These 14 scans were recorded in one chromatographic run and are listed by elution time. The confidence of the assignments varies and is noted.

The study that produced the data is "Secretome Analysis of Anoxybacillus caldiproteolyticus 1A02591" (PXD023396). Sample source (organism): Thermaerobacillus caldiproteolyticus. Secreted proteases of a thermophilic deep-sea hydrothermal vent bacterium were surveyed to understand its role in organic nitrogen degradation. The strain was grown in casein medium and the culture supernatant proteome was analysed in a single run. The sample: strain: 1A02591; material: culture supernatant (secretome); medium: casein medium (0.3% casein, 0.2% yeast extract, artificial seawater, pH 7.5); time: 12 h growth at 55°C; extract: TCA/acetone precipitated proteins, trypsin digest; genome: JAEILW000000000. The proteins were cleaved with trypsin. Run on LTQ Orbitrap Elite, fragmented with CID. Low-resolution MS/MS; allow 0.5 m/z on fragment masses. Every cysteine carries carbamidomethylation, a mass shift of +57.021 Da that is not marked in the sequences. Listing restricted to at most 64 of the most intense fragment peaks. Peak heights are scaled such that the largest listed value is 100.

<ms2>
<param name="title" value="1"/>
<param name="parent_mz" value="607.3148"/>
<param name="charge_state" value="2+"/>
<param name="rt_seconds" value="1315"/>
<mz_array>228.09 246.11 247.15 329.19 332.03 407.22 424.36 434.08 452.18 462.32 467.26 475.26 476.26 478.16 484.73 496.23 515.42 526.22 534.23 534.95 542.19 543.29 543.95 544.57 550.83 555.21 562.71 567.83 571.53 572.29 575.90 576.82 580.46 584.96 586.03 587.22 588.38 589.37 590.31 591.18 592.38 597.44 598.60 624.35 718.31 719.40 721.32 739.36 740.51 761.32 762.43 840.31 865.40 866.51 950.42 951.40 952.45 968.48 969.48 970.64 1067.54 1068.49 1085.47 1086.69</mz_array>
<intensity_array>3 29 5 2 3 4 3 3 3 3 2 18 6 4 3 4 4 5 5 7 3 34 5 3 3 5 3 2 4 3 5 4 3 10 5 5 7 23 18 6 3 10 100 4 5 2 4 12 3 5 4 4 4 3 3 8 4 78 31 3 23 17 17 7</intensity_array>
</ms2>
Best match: KGYFKDNDVK 0.99
Error: +1.0 ppm
Organism: Thermaerobacillus caldiproteolyticus
Fragment annotation: {"y2 +VK": 246.11, "y4 +ND": 475.26, "y5 +D": 590.31, "y6 +K": 718.31, "y7 +F": 865.40, "y9 +GY": 1085.47, "y9^2+": 543.29, "b4": 496.23, "b5 +K": 624.35, "b6 +D": 739.36, "b8 +ND": 968.48, "b9 +V": 1067.54, "b4-H2O": 478.16, "b6-H2O": 721.32, "b8-H2O": 950.42, "b8-NH3": 951.40, "precursor-H2O^2+": 598.60, "y4 M+1": 476.26, "y5 M+1": 591.18, "y6 M+1": 719.40, "b6 M+1": 740.51, "y7 M+1": 866.51, "b8-NH3 M+1": 952.45, "b8 M+1": 969.48}

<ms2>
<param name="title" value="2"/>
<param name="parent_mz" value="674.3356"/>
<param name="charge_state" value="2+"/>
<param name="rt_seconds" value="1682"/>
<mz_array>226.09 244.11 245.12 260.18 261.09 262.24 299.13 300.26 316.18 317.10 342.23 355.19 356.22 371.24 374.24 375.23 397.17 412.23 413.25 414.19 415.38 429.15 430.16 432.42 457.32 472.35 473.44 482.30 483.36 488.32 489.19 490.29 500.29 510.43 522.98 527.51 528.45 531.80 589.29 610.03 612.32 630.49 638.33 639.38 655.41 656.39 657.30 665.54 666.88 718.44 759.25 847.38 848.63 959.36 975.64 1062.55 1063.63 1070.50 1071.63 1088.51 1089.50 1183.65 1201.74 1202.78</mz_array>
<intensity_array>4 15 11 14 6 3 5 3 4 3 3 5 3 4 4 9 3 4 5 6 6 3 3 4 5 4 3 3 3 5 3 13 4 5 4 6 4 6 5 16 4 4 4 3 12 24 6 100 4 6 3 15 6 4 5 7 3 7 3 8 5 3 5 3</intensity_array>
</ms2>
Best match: EGVSKEEAEEIK 0.99
Error: +0.1 ppm
Organism: Thermaerobacillus caldiproteolyticus
Fragment annotation: {"y2 +IK": 260.18, "y5 +AEE": 589.29, "y6 +E": 718.44, "y7 +E": 847.38, "y8 +K": 975.64, "y8^2+": 488.32, "y9 +S": 1062.55, "y9^2+": 531.80, "y11^2+ +GV": 610.03, "b9": 959.36, "b10 +E": 1088.51, "y3-H2O": 371.24, "y4-H2O": 500.29, "b4-H2O": 355.19, "b6-H2O": 612.32, "b10-H2O": 1070.50, "b11-H2O": 1183.65, "precursor-H2O^2+": 665.54, "y9 M+1": 1063.63, "b10-H2O M+1": 1071.63, "b10 M+1": 1089.50}

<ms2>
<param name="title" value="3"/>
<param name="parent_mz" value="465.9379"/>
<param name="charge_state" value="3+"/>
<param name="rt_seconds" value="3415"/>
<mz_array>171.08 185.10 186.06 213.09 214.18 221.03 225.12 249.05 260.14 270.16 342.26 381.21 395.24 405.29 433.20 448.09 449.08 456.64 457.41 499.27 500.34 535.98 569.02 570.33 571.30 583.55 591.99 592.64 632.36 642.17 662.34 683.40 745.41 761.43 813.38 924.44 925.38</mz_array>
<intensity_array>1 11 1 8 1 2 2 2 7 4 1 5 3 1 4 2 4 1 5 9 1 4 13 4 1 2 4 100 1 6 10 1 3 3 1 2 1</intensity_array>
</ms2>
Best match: LVIEKPFGHDLK 0.95
Error: -0.2 ppm
Organism: Thermaerobacillus caldiproteolyticus
Fragment annotation: {"y2 +LK": 260.14, "y7": 813.38, "y9^2+ +EK": 535.98, "y10^2+ +I": 592.64, "y10^3+": 395.24, "y11^2+ +V": 642.17, "b2 +LV": 213.09, "b6-H2O": 662.34, "a2": 185.10, "b10^2+ or y5": 569.02}

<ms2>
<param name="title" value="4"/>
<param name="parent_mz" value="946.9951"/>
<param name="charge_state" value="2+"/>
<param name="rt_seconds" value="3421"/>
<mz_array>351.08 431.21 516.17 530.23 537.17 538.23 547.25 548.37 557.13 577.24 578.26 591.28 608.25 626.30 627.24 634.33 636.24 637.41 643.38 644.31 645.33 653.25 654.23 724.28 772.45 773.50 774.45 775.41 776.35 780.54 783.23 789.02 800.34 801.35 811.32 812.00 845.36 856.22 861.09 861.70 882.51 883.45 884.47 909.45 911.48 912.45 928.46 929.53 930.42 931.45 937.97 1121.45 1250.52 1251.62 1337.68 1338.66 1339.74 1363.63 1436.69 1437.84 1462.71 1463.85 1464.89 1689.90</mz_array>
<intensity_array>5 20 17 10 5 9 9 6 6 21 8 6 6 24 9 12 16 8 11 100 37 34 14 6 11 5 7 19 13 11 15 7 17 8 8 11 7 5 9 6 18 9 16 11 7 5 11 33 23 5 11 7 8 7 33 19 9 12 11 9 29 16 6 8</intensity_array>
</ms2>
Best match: ATVGQVGNEQHELVNIGK 0.99
Error: +0.2 ppm
Organism: Thermaerobacillus caldiproteolyticus
Fragment annotation: {"y4": 431.21, "y5 +V": 530.23, "y6 +L": 643.38, "y7 +E": 772.45, "y8 +H": 909.45, "y12": 1337.68, "y13 +V": 1436.69, "y15^2+ +GQ": 811.32, "y16^2+ +V": 861.09, "y17^2+ +T": 911.48, "b11": 1121.45, "b12 +E": 1250.52, "b13 +L": 1363.63, "b14 +V": 1462.71, "b15^2+ +N": 789.02, "b16 +I": 1689.90, "b16^2+": 845.36, "b6-H2O": 538.23, "precursor-H2O^2+": 937.97, "y7 M+1": 773.50, "b12 M+1": 1251.62, "y12 M+1": 1338.66, "y13 M+1": 1437.84, "b14 M+1": 1463.85}

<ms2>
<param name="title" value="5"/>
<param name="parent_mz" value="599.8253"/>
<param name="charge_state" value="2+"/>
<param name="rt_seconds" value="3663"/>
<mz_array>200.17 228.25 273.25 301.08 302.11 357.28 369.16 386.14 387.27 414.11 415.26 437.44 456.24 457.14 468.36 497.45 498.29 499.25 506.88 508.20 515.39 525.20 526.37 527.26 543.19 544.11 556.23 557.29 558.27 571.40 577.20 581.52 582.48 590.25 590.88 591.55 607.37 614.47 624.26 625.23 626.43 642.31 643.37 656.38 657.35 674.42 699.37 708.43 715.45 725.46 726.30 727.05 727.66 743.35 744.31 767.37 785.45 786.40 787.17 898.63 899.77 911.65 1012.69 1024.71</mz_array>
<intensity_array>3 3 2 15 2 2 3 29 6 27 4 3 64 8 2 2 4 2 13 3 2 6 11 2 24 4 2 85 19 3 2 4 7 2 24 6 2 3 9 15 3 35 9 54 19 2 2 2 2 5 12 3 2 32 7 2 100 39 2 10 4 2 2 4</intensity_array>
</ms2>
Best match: GENIEVTPALR 0.99
Error: +0.6 ppm
Organism: Thermaerobacillus caldiproteolyticus
Fragment annotation: {"y4": 456.24, "y5 +T": 557.29, "y6 +V": 656.38, "y7 +E": 785.45, "y8 +I": 898.63, "y9 +N": 1012.69, "y9^2+": 506.88, "y10^2+ +E": 571.40, "b3 +GEN": 301.08, "b4 +I": 414.11, "b5 +E": 543.19, "b6 +V": 642.31, "b7 +T": 743.35, "y7-H2O": 767.37, "b5-H2O": 525.20, "b6-H2O": 624.26, "b6-NH3": 625.23, "b7-H2O": 725.46, "b7-NH3": 726.30, "a4": 386.14, "precursor-H2O^2+": 590.88, "b4 M+1": 415.26, "y4 M+1": 457.14, "b5 M+1": 544.11, "y5 M+1": 558.27, "b6 M+1": 643.37, "y6 M+1": 657.35, "b7 M+1": 744.31, "y7 M+1": 786.40, "y8 M+1": 899.77}

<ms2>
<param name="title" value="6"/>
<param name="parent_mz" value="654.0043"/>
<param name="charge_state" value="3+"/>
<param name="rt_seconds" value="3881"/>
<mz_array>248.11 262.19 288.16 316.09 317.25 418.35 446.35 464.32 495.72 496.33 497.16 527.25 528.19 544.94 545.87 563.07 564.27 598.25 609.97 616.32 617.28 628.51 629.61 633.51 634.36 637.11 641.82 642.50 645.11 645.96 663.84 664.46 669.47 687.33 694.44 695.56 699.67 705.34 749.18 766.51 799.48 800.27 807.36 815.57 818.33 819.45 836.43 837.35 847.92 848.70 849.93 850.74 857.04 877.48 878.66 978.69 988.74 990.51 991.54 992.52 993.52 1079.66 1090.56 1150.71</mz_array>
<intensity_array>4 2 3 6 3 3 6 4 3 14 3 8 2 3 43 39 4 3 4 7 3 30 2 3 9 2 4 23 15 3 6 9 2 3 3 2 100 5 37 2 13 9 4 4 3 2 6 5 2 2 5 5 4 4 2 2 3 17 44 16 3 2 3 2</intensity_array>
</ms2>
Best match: GGFTTVAAMPNTRPVPDTK 0.90
Error: +1.4 ppm
Organism: Thermaerobacillus caldiproteolyticus
Fragment annotation: {"y2 +TK": 248.11, "y10^2+": 563.07, "y11^2+ +M": 628.51, "y12^2+ +A": 663.84, "y13^2+ +A": 699.67, "y14^2+ +V": 749.18, "y16^2+ +TT": 849.93, "b3 +GGF": 262.19, "b5 +TT": 464.32, "b7 +VA": 634.36, "b8 +A": 705.34, "b9 +M": 836.43, "b17^2+": 857.04, "b8-H2O": 687.33, "y15^2+ or b16^2+": 799.48}

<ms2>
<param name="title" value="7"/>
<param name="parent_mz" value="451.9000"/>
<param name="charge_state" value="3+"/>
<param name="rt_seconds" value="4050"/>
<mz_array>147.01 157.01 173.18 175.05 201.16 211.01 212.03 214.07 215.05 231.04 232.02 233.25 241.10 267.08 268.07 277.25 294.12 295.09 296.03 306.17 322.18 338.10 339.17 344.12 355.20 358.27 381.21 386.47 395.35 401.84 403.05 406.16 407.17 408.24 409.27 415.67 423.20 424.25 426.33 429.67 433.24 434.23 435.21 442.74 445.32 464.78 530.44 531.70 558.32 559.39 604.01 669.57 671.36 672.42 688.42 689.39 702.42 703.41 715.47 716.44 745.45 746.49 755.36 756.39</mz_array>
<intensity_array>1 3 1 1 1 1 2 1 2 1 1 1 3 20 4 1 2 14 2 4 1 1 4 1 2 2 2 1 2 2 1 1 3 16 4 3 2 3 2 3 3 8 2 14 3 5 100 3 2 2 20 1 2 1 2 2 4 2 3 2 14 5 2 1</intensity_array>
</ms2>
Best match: FFMVNPDKVEK 0.50 or other 0.50
Fragment annotation: {"y6": 715.47, "y8^2+ +VN": 464.78, "y9^2+ +M": 530.44, "y10^2+ +F": 604.01, "b2 +FF": 295.09, "b3-H2O": 408.24, "a2": 267.08, "b3-H2O M+1": 409.27}

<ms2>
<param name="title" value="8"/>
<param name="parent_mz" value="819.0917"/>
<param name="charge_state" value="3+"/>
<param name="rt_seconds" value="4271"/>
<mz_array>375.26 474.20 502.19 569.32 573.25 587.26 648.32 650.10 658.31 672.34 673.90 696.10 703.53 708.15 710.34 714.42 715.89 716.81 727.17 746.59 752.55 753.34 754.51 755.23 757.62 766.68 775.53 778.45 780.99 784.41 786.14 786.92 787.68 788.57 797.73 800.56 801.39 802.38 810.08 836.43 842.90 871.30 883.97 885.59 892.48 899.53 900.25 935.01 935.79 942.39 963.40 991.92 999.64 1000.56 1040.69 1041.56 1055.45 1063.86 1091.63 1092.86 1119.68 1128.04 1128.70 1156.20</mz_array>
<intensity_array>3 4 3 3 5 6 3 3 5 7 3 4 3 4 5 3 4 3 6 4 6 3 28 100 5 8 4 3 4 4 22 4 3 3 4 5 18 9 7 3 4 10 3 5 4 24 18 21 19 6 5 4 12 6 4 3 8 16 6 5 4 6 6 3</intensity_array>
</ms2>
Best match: VTEQEAGGITQHIGAYQVVVNNK 0.99
Error: +1.2 ppm
Organism: Thermaerobacillus caldiproteolyticus
Fragment annotation: {"y3 +NNK": 375.26, "y4 +V": 474.20, "y5 +V": 573.25, "y6 +V": 672.34, "y7 +Q": 800.56, "y8 +Y": 963.40, "y10 +GA": 1091.63, "y14^2+": 786.14, "y16^2+ +GI": 871.30, "y17^2+ +G": 899.53, "y18^2+ +A": 935.01, "y19^2+ +E": 999.64, "y20^2+ +Q": 1063.86, "y21^2+ +E": 1128.04, "b5": 587.26, "b6 +A": 658.31, "b17^2+": 892.48, "b8-H2O": 754.51, "b8-NH3": 755.23}

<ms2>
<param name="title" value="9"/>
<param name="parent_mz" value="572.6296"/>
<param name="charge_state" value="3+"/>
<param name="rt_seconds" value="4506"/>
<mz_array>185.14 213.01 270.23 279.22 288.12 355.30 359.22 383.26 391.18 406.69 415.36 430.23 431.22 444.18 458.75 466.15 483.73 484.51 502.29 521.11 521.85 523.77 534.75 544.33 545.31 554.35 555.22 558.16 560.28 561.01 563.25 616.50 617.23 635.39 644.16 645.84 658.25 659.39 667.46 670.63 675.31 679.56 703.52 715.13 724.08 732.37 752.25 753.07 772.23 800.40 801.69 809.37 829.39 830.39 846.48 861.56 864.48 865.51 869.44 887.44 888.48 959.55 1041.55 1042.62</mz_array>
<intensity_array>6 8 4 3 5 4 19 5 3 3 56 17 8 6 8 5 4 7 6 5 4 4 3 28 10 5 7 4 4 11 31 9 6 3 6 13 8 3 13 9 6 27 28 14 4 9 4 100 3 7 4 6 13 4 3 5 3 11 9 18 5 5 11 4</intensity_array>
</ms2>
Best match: IGVLTSGGDSPGMNAAIR 0.99
Error: -0.1 ppm
Organism: Thermaerobacillus caldiproteolyticus
Fragment annotation: {"y2 +IR": 288.12, "y3 +A": 359.22, "y4 +A": 430.23, "y5 +N": 544.33, "y6 +M": 675.31, "y7 +G": 732.37, "y8 +P": 829.39, "y8^2+": 415.36, "y9^2+ +S": 458.75, "y15^2+": 724.08, "b4": 383.26, "b9": 800.40, "b10 +S": 887.44, "b10^2+": 444.18, "b12 +PG": 1041.55, "b15^2+ +MNA": 679.56, "b10-H2O": 869.44, "a4": 355.30, "y14-H2O^2+ or y6-NH3": 658.25, "y14^2+ or b8-H2O": 667.46, "b16^2+ or y15-H2O^2+": 715.13, "y5 M+1": 545.31, "y8 M+1": 830.39, "b10 M+1": 888.48, "b12 M+1": 1042.62}

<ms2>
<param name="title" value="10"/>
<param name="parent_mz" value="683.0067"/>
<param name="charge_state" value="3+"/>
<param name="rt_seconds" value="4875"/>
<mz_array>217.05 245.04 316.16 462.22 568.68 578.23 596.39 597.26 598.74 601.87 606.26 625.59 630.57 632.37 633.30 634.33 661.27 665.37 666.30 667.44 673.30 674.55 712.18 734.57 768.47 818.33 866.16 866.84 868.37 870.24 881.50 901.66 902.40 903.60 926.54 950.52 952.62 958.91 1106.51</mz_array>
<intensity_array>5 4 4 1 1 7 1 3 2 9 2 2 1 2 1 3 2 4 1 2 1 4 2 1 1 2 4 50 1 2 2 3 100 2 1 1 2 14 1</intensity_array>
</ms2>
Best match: MIAPVLEEVDQEM[+15.9949]GDKVK 0.90
Error: -1.5 ppm
Organism: Thermaerobacillus caldiproteolyticus
Fragment annotation: {"y15^2+": 866.84, "y15^3+": 578.23, "y16^2+ +A": 902.40, "y16^3+": 601.87, "y17^2+ +I": 958.91, "b2 +MI": 245.04, "b3 +A": 316.16, "b16^2+": 901.66, "a2": 217.05}

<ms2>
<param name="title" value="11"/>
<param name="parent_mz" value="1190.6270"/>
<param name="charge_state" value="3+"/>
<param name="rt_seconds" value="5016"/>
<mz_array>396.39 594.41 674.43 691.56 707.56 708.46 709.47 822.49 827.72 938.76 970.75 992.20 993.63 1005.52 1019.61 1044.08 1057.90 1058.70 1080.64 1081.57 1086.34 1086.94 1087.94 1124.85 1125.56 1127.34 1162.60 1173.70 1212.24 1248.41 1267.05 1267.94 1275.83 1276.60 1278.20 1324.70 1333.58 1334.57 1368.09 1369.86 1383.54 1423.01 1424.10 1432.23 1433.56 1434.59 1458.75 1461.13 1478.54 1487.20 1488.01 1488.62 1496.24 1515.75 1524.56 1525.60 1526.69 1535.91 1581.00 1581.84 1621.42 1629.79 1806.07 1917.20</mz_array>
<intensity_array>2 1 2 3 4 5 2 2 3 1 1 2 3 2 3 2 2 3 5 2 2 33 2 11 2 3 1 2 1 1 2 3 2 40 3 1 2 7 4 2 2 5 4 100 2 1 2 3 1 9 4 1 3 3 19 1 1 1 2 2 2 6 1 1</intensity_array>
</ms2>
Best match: VVNPLGQPVDGLGPIETTETRPIESPAPGVMDRK 0.90
Error: +0.9 ppm
Organism: Thermaerobacillus caldiproteolyticus
Fragment annotation: {"y15^2+": 827.72, "y24^2+": 1276.60, "y27^2+ +PVD": 1432.23, "y28^2+ +Q": 1496.24, "y29^2+ +G": 1524.56, "y31^2+ +PL": 1629.79, "y31^3+": 1086.94, "y32^3+ +N": 1124.85, "b7": 708.46, "b10 +PVD": 1019.61, "b28^2+": 1433.56, "b11-H2O": 1058.70, "b22-H2O^2+": 1127.34, "y28-NH3^2+ or y28-H2O^2+": 1487.20, "b7 M+1": 709.47}

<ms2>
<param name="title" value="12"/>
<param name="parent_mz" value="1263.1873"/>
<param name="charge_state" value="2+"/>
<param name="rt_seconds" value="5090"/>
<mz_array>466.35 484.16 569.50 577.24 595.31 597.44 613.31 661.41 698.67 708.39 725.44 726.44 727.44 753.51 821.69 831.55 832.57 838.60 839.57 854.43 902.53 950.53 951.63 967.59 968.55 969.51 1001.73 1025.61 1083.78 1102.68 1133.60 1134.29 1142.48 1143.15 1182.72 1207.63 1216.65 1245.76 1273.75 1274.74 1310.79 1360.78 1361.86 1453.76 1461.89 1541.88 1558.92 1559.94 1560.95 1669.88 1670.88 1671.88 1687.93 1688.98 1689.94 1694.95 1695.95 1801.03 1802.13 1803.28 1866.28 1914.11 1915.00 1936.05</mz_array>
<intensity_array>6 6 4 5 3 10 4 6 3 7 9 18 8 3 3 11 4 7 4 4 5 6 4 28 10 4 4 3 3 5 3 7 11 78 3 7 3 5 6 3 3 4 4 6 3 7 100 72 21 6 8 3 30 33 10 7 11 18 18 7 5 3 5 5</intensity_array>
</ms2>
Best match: LKPGDTIIEPTSGNTGIGLAMVAAAK 0.99
Error: +1.2 ppm
Organism: Thermaerobacillus caldiproteolyticus
Fragment annotation: {"y7": 661.41, "y9 +GL": 831.55, "y11 +GI": 1001.73, "y12 +T": 1102.68, "y13 +N": 1216.65, "y14 +G": 1273.75, "y15 +S": 1360.78, "y16 +T": 1461.89, "y17 +P": 1558.92, "y18 +E": 1687.93, "y19 +I": 1801.03, "y20 +I": 1914.11, "y24^2+": 1142.48, "b7": 725.44, "b8 +I": 838.60, "b9 +E": 967.59, "b17": 1694.95, "b20 +GLA": 1936.05, "y17-NH3": 1541.88, "y18-H2O": 1669.88, "y18-NH3": 1670.88, "b6-NH3": 595.31, "b7-NH3": 708.39, "b8-NH3": 821.69, "b9-NH3": 950.53, "y9 M+1": 832.57, "b8 M+1": 839.57, "b9-NH3 M+1": 951.63, "b9 M+1": 968.55, "y14 M+1": 1274.74, "y15 M+1": 1361.86, "y17 M+1": 1559.94, "y18-NH3 M+1": 1671.88, "y18 M+1": 1688.98, "y19 M+1": 1802.13}

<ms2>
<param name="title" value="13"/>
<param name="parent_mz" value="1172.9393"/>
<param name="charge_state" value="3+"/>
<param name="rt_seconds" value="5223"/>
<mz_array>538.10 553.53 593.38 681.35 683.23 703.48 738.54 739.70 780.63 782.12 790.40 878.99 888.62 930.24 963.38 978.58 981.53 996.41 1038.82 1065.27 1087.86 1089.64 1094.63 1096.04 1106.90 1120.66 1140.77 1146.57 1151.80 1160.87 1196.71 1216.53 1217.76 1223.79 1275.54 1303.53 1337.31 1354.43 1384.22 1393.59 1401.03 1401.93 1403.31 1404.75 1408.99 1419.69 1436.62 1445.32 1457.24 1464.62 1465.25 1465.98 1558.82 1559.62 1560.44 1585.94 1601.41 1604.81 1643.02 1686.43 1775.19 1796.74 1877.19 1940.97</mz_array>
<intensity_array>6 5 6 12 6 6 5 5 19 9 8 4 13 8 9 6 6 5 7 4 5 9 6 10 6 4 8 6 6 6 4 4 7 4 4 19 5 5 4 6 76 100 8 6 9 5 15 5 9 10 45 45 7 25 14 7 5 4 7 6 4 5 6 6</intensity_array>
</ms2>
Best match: LTTSWGAPVGDNQNSITAGSPGPTLIQDVHLLEK 0.90
Error: +1.8 ppm
Organism: Thermaerobacillus caldiproteolyticus
Fragment annotation: {"y6": 738.54, "y8 +QD": 981.53, "y9 +I": 1094.63, "y12^2+ +PTL": 703.48, "y14 +PG": 1559.62, "y14^2+": 780.63, "y27^2+": 1401.03, "y28^2+ +A": 1436.62, "y29^2+ +G": 1465.25, "y31^2+ +SW": 1601.41, "y8-H2O": 963.38, "y17-H2O^2+": 878.99, "b24-H2O^2+": 1146.57, "y21^2+ or b23-H2O^2+": 1096.04, "y14 M+1": 1560.44}

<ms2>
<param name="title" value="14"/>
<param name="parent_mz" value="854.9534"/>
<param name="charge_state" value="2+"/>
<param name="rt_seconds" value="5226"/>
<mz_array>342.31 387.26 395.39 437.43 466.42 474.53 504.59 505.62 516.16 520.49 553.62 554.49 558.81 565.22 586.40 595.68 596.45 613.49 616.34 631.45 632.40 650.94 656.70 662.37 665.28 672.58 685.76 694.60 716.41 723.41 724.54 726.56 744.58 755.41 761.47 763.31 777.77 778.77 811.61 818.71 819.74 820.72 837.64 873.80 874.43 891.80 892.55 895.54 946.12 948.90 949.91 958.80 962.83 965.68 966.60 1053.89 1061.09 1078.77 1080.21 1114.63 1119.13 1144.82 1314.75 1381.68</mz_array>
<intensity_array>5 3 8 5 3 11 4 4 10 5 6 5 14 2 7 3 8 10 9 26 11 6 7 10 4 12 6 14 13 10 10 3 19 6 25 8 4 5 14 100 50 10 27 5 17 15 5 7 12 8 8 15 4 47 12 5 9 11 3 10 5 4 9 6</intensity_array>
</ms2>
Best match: IMQEEIFGPVVAFTK 0.90
Error: +1.0 ppm
Organism: Thermaerobacillus caldiproteolyticus
Fragment annotation: {"y3 +FTK": 395.39, "y4 +A": 466.42, "y7 +PVV": 761.47, "y8 +G": 818.71, "y9 +F": 965.68, "y10 +I": 1078.77, "b5": 631.45, "b6 +I": 744.58, "b7 +F": 891.80, "b10 +GPV": 1144.82, "b12 +VA": 1314.75, "b5-H2O": 613.49, "b6-H2O": 726.56, "b7-NH3": 874.43, "a6": 716.41, "a4 or y9-H2O^2+": 474.53, "b5 M+1": 632.40, "y8 M+1": 819.74, "y9 M+1": 966.60}